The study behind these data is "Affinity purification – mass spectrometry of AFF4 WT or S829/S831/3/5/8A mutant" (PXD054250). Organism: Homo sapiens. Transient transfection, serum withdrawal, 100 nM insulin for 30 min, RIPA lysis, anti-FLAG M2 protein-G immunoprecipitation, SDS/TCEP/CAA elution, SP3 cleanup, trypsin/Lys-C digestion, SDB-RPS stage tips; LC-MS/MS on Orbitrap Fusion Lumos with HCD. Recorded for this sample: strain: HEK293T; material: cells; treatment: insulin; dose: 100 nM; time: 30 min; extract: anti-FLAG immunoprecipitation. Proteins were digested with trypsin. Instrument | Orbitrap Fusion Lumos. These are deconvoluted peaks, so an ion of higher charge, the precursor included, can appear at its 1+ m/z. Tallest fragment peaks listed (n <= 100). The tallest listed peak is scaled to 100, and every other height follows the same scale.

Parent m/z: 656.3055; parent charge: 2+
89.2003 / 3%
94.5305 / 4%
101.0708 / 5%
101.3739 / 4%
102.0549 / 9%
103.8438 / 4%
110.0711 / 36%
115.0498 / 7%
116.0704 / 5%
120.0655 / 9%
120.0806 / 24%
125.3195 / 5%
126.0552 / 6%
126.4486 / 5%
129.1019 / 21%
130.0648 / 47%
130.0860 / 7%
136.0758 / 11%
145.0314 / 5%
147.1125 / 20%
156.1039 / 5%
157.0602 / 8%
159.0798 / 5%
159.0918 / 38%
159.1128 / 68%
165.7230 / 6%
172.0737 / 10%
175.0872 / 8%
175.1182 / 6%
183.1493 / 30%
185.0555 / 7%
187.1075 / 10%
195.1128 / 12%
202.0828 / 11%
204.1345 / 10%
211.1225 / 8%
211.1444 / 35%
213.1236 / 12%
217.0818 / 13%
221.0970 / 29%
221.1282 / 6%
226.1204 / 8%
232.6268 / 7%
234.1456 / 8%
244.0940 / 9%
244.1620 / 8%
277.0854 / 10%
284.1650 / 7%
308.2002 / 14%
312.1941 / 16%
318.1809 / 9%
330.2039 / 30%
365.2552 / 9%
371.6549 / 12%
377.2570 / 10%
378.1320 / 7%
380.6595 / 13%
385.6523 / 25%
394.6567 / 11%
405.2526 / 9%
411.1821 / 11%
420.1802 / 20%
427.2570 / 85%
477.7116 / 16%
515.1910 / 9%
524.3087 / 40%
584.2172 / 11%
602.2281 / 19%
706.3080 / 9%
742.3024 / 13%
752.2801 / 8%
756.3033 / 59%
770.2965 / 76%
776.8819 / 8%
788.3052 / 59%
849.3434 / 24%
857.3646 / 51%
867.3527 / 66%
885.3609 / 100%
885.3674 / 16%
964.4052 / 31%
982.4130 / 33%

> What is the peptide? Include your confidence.
EM(+15.99)THSWPPPLT (firm)

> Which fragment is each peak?
| m/z | ion |
|---|---|
| 102.0549 | a1 |
| 110.0711 | imm. H |
| 120.0655 | y1 |
| 159.0918 | imm. W |
| 183.1493 | int(PL-28) |
| 195.1128 | int(PP) |
| 211.1444 | int(PL) |
| 277.0854 | b2 |
| 308.2002 | int(PPL) |
| 312.1941 | y3-18 |
| 330.2039 | y3 |
| 378.1320 | b3 |
| 385.6523 | b6-18^2+ |
| 394.6567 | b6^2+ |
| 405.2526 | int(PPPL) |
| 411.1821 | int(HSW) |
| 427.2570 | y4 |
| 515.1910 | b4 |
| 524.3087 | y5 |
| 584.2172 | b5-18 |
| 602.2281 | b5 |
| 770.2965 | b6-18 |
| 788.3052 | b6 |
| 857.3646 | a7 |
| 867.3527 | b7-18 |
| 885.3609 | b7 |
| 964.4052 | b8-18 |
| 982.4130 | b8 |

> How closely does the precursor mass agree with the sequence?
From the calculated m/z, 656.3055, an error of -0.1 ppm follows.

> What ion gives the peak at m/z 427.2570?
m/z 427.2570 is identified as y4, representing the last 4 residues (PPLT), charge 1+.

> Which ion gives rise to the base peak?
m/z 885.3609 is labelled b7, which refers to the first 7 residues (EMTHSWP), charge 1+.